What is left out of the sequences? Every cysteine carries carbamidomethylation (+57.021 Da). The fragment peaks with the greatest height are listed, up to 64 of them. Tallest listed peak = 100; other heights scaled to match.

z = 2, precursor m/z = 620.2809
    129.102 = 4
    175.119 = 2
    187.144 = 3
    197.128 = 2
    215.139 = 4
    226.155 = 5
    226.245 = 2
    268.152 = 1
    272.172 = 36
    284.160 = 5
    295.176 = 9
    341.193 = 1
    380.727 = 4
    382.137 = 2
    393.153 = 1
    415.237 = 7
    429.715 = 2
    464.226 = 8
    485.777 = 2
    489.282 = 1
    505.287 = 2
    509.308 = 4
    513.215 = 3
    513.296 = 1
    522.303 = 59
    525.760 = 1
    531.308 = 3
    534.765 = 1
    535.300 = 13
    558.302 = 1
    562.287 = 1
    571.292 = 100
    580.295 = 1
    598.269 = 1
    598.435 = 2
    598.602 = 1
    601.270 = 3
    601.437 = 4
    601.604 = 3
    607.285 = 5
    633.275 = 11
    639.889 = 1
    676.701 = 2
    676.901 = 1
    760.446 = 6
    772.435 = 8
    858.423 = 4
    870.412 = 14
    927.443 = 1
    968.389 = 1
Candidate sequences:
  TLS[+79.9663]PKPPS[+79.9663]PR, 0.99
Elemental formula: C48H84N14O20P2
Calculated monoisotopic mass: 1238.5462 Da
Matched intensity: 66%
Bond coverage: 5 of 9
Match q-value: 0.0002
Observed mass: 1238.547 Da
Order taken from the database: T1-L2, P4-K5, P6-S8
Explained peaks: y1 175.119, y2 272.172, y5 633.275, y7 858.423, y7^2 429.715, y8^2 513.215, b2 215.139, b3 382.137, b5 607.285, b8 968.389, y3-98 341.193, y5-98 535.300, y5-98^2 268.152, y7-98 760.446, y7-98^2 380.727, y8-98 927.443, y8-98^2 464.226, b2-18 197.128, b3-98 284.160, b5-98 509.308, b8-98 870.412, a2 187.144, precursor-98^2 571.292, internal PK 226.155, internal S[+79.9663]PK 393.153

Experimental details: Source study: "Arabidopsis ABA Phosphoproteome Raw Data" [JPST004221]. Organism: Arabidopsis thaliana. Recorded for this sample: strain: Col-0; genotype: wild type; material: root; treatment: abscisic acid (ABA); dose: 50 µM; time: 0 min; extract: phosphopeptide enrichment (HAMMOC). Enzyme used for proteolysis: trypsin. The peptide ions were fragmented by HCD; the mass spectrometer was Q Exactive.